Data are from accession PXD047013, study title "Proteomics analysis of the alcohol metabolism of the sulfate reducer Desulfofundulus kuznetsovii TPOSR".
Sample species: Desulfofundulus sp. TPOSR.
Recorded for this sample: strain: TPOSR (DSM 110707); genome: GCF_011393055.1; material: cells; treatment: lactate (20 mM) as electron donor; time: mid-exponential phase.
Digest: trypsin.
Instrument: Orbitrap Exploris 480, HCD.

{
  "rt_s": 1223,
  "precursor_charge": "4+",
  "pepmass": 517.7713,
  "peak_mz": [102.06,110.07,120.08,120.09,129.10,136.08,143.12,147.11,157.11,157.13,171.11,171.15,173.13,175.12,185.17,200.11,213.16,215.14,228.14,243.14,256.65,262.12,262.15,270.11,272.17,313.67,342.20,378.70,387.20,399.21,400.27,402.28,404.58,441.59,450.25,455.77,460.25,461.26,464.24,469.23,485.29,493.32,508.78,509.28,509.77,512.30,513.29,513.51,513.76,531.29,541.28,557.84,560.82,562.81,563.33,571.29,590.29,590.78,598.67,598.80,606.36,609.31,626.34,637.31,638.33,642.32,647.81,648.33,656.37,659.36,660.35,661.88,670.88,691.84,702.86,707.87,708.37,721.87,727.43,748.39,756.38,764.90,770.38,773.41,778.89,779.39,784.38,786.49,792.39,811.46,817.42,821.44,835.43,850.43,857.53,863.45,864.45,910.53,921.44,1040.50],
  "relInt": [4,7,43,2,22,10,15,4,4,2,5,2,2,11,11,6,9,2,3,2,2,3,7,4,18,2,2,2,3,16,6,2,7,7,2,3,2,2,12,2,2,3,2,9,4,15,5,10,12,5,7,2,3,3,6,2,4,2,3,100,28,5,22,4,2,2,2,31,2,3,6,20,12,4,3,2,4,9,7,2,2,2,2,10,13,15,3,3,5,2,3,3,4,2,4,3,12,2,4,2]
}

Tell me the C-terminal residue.
Arginine, symbol R.

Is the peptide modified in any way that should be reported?
None to report.

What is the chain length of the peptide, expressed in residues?
18 residues.

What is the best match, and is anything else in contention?
RPPGREAYPGDVFNLHSR
Assignment confidence: confident, 99%
Also possible: none close

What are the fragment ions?
mz,ion
175.12,y_1
262.15,y_2
399.21,y_3
200.11,y_3^2
512.30,y_4
256.65,y_4^2
626.34,y_5
313.67,y_5^2
773.41,y_6
387.20,y_6^2
571.29,y_10^2
464.24,b_8^2
541.28,b_10^2
598.80,b_11^2
648.33,b_12^2
721.87,b_13^2
778.89,b_14^2
835.43,b_15^2
157.11,y_1-H2O
609.31,y_5-NH3
756.38,y_6-NH3
378.70,y_6-NH3^2
513.76,y_9-H2O^2
850.43,y_15-H2O^2
590.29,b_11-NH3^2
770.38,b_14-NH3^2
513.51,precursor-NH3^4
228.14,int(NL)
262.12,int(FN)
270.11,int(PGD)
102.06,imm E
110.07,imm H
120.08,imm F
136.08,imm Y
779.39,b_14^2 isotope

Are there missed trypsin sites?
Uncut after R5; total 1.

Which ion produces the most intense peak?
Ion: b_11^2. m/z: 598.80. Corresponds to the first 11 residues (RPPGREAYPGD), charge 2+.